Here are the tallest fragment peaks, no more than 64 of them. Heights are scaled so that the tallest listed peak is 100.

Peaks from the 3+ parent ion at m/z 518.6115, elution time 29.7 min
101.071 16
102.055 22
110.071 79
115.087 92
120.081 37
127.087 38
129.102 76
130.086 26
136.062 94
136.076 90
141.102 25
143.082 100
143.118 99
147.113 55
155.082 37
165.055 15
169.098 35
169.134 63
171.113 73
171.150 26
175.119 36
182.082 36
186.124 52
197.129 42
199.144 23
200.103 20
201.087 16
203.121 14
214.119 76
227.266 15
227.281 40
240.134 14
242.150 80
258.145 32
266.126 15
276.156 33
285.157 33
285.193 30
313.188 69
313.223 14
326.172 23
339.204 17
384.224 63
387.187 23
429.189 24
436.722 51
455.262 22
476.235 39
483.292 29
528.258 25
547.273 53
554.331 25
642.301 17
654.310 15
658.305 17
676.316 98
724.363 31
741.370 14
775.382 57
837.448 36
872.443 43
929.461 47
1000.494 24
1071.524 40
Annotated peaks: 102.055 [imm. E], 115.087 [a2], 127.087 [GP-CO internal], 129.102 [y1-H2O], 130.086 [y1-NH3], 143.082 [b2], 143.118 [AV-CO internal], 147.113 [y1], 155.082 [GP internal], 169.134 [PV-CO internal], 171.113 [AV internal], 186.124 [a3], 197.129 [PV internal], 200.103 [AAG internal], 201.087 [EA internal], 214.119 [b3], 242.150 [AAV internal], 258.145 [y2-H2O], 276.156 [y2], 285.193 [a4], 313.188 [b4], 326.172 [PVE internal], 384.224 [b5], 387.187 [y3-H2O], 436.722 [y8^2+], 476.235 [y4], 483.292 [b6], 547.273 [y5], 554.331 [b7], 658.305 [y6-H2O], 676.316 [y6], 775.382 [y7], 872.443 [y8], 929.461 [y9], 1000.494 [y10], 1071.524 [y11]
Assignment: AAAVAVAAGPVEAAEEK - 0.99
Formula: C67H112N18O24; Theoretical neutral mass: 1552.8097 Da; Mass error: +1.9 ppm; Explained intensity: 67%; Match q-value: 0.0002; Measured neutral mass: 1552.813 Da; Order not fixed by the main ion series: A14-E15

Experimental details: Proteins were proteolysed with trypsin. Tandem mass spectra were obtained by HCD.